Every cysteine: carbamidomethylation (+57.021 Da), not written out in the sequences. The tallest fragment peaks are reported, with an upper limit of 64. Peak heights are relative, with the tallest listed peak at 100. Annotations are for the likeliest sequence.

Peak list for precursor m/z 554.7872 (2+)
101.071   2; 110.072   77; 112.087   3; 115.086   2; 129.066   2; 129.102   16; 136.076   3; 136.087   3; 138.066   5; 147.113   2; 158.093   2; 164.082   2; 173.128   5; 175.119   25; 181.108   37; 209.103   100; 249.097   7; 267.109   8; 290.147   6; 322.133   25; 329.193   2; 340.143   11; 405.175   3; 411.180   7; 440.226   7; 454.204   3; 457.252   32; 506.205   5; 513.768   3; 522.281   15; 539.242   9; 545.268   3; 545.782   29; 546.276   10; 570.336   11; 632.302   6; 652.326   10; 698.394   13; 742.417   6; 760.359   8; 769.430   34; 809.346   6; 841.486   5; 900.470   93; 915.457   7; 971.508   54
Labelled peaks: {"175.119": "y1", "457.252": "y4", "570.336": "y5", "698.394": "y6", "769.430": "y7", "900.470": "y8", "971.508": "y9", "209.103": "b2", "340.143": "b3", "411.180": "b4", "539.242": "b5", "652.326": "b6", "158.093": "y1-NH3", "440.226": "y4-NH3", "322.133": "b3-H2O", "181.108": "a2", "545.782": "p-H2O++", "546.276": "p-NH3++", "101.071": "imm Q", "110.072": "imm H", "112.087": "imm R-NH3"}
Putative IDs:
- HAMAQIPANR, very high
Elemental formula: C46H77N17O13S; Error: -0.8 ppm; Matched intensity: 82%; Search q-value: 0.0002; Taxon: Toxoplasma gondii

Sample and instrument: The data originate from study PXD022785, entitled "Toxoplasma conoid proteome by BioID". Source species: Toxoplasma gondii RH. Conditions of this sample: strain: RH Δku80 TATi; material: tachyzoites; treatment: biotin; dose: 150 µM; time: 24 h; medium: ED1 medium in human foreskin fibroblasts; extract: streptavidin pulldown. Enzyme: trypsin. Instrument of acquisition: Q Exactive.